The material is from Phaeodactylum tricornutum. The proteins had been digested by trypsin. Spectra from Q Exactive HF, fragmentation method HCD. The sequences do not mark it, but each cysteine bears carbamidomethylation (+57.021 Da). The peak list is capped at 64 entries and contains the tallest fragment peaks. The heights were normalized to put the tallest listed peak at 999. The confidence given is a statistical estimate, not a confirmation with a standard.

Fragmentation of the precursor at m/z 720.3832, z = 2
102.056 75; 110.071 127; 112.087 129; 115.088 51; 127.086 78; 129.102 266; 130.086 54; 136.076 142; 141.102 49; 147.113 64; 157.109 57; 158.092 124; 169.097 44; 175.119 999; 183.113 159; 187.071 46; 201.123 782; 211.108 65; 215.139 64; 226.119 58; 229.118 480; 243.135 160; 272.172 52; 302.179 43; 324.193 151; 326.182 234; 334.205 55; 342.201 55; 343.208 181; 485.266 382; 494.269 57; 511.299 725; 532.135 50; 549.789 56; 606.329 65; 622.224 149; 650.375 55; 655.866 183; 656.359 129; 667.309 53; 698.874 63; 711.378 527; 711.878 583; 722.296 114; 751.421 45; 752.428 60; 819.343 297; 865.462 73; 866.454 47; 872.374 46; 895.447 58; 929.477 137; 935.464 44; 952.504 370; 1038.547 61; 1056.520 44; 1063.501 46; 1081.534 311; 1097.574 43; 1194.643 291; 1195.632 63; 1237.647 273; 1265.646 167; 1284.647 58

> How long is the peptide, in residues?
It contains 13 residues.

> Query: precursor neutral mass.
Multiplying (m/z − 1.00728) by 2 gives a neutral mass of 1438.752 Da.

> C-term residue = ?
R (arginine).

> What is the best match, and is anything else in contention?
EVLESNTRPAPAR
Confidence: 0.99

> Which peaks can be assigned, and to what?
[(102.056, "a(1)+"), (112.087, "imm(R-NH3)"), (141.102, "internal PA-CO"), (157.109, "y(1)-H2O+"), (158.092, "y(1)-NH3+"), (169.097, "internal PA"), (175.119, "y(1)+"), (201.123, "a(2)+"), (211.108, "b(2)-H2O+"), (215.139, "internal LE-CO"), (229.118, "b(2)+"), (243.135, "internal LE"), (324.193, "b(3)-H2O+"), (326.182, "y(3)-NH3+"), (334.205, "y(6)++"), (342.201, "b(3)+"), (343.208, "y(3)+"), (485.266, "y(9)++"), (494.269, "y(5)-NH3+"), (511.299, "y(5)+"), (549.789, "y(10)++"), (606.329, "y(11)++"), (650.375, "y(6)-NH3+"), (655.866, "y(12)++"), (711.378, "precursor-H2O++"), (711.878, "precursor-NH3++"), (751.421, "y(7)-NH3+"), (865.462, "y(8)-NH3+"), (929.477, "b(8)+"), (952.504, "y(9)-NH3+"), (1081.534, "y(10)-NH3+"), (1097.574, "b(10)+"), (1194.643, "y(11)-NH3+"), (1237.647, "a(12)+"), (1265.646, "b(12)+")]

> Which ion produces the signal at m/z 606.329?
m/z 606.329 is identified as y(11)++, representing the last 11 residues (LESNTRPAPAR), charge 2+.